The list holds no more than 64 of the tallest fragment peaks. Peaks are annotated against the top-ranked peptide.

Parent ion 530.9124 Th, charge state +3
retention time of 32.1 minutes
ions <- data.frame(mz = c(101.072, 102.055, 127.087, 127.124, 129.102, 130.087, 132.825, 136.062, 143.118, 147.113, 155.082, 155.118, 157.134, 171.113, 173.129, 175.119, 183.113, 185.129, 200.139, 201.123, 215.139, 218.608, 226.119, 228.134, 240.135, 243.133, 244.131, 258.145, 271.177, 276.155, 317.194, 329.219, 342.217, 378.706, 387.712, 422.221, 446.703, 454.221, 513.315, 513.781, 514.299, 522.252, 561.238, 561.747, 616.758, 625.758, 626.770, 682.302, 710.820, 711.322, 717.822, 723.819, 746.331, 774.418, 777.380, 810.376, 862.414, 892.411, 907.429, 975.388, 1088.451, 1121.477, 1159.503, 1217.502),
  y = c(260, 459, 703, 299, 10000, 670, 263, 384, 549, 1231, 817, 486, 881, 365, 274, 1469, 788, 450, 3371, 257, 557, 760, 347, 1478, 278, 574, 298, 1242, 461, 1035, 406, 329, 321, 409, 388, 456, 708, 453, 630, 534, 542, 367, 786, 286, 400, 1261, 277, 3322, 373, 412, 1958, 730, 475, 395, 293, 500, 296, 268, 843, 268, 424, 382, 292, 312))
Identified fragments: {"y1": 147.113, "y2": 276.155, "y6": 777.380, "y7": 892.411, "y7^2": 446.703, "y9": 1121.477, "y9^2": 561.238, "y10^2": 625.758, "y11^2": 682.302, "y12^2": 717.822, "b2": 228.134, "y1-NH3": 130.087, "y2-H2O": 258.145, "y10-H2O^2": 616.758, "a1": 129.102, "a2": 200.139, "internal AL-CO": 157.134, "internal AL": 185.129, "internal LE-CO": 215.139, "internal LE": 243.133, "imm E": 102.055}
Leading candidate: (cam)-VALENDDRSEEEK
Conf.: 0.75

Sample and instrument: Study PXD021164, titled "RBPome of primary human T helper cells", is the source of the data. Organism: Homo sapiens. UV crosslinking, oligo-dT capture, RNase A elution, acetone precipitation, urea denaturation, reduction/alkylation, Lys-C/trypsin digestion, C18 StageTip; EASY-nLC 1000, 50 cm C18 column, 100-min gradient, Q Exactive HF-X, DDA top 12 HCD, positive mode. Sample details: material: CD4+ T helper cells (TH0 culture); treatment: UV crosslinking; extract: oligo-dT RNA interactome capture eluate, RNase treated. enzyme=trypsin. Peptides were fragmented with HCD.